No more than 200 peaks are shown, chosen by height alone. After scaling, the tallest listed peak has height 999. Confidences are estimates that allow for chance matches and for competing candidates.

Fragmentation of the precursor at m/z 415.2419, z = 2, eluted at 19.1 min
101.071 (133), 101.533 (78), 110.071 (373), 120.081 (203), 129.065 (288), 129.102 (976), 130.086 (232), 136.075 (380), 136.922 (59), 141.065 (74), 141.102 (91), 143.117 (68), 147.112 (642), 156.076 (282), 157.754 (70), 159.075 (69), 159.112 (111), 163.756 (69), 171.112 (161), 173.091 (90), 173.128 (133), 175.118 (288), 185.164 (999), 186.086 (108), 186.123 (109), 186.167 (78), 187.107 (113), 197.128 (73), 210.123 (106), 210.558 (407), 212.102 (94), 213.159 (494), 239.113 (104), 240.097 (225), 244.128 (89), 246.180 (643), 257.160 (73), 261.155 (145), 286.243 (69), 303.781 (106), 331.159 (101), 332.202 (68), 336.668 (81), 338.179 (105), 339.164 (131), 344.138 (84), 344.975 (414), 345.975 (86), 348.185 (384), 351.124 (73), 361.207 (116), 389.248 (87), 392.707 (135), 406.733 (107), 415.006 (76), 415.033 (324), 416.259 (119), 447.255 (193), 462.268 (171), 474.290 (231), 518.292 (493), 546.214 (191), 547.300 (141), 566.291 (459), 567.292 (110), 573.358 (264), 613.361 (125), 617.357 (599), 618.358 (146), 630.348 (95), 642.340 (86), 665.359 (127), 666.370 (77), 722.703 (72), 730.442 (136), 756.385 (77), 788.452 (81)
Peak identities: 101.071: a_1; 129.102: y_1-H2O; 130.086: y_1-NH3; 147.112: y_1; 239.113: b_2-H2O; 240.097: b_2-NH3; 246.180: y_2; 338.179: b_3-H2O; 339.164: b_3-NH3; 361.207: y_3; 474.290: y_4; 566.291: b_5-H2O; 567.292: b_5-H2O isotope; 573.358: y_5; 665.359: b_6-H2O
Ranked matches:
* QQVLDVK [98%]
Monoisotopic mass: 828.4705 Da; Error: -1.5 ppm; Bonds covered: 5 of 6; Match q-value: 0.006; Stretches of unproven order: none

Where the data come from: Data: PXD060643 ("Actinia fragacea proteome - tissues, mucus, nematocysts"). Organism(s): Actinia fragacea. Experimental condition: extract: SDT buffer protein extract, trypsin digest. The protease used was trypsin. Acquisition: HCD on Q Exactive HF.